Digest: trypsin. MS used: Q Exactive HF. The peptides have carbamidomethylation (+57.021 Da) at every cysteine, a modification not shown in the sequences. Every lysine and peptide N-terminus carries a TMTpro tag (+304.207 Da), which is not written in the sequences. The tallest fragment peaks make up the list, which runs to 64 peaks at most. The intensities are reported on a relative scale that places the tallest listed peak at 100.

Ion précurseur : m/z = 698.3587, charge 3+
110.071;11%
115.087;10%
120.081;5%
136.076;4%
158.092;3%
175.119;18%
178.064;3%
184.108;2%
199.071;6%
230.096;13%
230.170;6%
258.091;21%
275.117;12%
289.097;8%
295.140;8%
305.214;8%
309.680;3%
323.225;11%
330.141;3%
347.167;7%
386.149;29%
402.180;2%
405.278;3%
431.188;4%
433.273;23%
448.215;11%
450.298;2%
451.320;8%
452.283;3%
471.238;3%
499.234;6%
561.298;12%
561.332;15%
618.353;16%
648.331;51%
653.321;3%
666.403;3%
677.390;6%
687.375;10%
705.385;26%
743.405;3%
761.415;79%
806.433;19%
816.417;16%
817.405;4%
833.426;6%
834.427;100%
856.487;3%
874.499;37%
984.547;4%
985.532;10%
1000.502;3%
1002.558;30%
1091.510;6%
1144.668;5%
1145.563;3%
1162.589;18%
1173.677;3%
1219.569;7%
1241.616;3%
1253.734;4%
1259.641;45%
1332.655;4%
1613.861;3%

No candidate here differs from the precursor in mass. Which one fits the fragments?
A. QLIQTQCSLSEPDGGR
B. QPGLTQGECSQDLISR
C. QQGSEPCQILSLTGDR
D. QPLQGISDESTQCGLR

The answer is QQGSEPCQILSLTGDR, option C.

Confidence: 99%
Fragment annotation: y(1) 175.119, y(3) 347.167, y(4) 448.215, y(5) 561.298, y(6) 648.331, y(7) 761.415, y(8) 874.499, y(9) 1002.558, y(10) 1162.589, y(11) 1259.641, b(1) 433.273, b(2) 561.332, b(3) 618.353, b(4) 705.385, b(5) 834.427, b(7) 1091.510, b(8) 1219.569, b(9) 1332.655, y(1)-17 158.092, y(3)-17 330.141, y(4)-17 431.188, y(7)-18 743.405, y(8)-18 856.487, y(9)-18 984.547, y(9)-17 985.532, y(10)-17 1145.563, b(4)-18 687.375, b(5)-18 816.417, b(5)-17 817.405, a(1) 405.278, a(4) 677.390, a(5) 806.433, int. PC-28 230.096, int. PC 258.091, int. CQ 289.097, int. PCQ 386.149, int. CQI 402.180, int. PCQI 499.234, tag ion 305.214